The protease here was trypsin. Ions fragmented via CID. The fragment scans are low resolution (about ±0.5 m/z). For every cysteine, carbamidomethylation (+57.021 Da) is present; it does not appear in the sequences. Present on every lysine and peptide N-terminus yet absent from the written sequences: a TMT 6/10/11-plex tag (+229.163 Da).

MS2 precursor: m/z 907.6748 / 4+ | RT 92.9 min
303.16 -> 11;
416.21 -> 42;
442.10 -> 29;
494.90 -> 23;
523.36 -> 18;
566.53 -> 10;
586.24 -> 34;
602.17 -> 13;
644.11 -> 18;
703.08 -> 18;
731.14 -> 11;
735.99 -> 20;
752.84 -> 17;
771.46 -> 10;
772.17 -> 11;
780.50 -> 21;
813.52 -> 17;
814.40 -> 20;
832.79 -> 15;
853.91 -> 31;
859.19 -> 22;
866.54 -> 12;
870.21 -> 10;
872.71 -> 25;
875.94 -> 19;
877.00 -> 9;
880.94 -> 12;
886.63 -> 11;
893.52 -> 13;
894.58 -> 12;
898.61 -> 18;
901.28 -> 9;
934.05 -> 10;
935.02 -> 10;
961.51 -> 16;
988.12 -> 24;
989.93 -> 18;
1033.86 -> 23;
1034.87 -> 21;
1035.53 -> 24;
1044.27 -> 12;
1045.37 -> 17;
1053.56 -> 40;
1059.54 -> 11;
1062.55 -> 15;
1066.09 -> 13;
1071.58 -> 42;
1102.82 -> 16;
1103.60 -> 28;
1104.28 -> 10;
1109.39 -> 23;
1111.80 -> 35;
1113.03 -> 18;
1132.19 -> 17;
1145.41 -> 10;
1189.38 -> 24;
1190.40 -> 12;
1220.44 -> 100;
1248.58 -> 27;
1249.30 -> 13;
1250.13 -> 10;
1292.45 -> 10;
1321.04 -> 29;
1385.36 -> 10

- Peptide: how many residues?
  Residues: 29.

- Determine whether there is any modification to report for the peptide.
  None to report.

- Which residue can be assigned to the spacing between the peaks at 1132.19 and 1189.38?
  The step is 57.19; glycine (G) has residue mass 57.02 and matches it.

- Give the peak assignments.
  303.16 y2
416.21 y3
442.10 b2
602.17 b3
644.11 y5
731.14 b4
752.84 y12 2+
772.17 y6
853.91 b13 2+
859.19 b5
901.28 y7
934.05 b14 2+
961.51 y16 2+
988.12 b6
1045.37 b7
1053.56 b17-H2O 2+
1062.55 b17 2+
1111.80 b18 2+
1132.19 b8
1189.38 b9
1190.40 b9 isotope
1220.44 y20 2+
1248.58 y21 2+
1292.45 y22 2+
1385.36 y24 2+

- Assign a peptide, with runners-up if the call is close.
  - IVCEQEGSGPCLFCGSLVCTNEEQDILQR (secure, 99%)

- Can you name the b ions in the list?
  b2, b3, b4, b5, b6, b7, b8, b9, b13, b14, b17 and b18.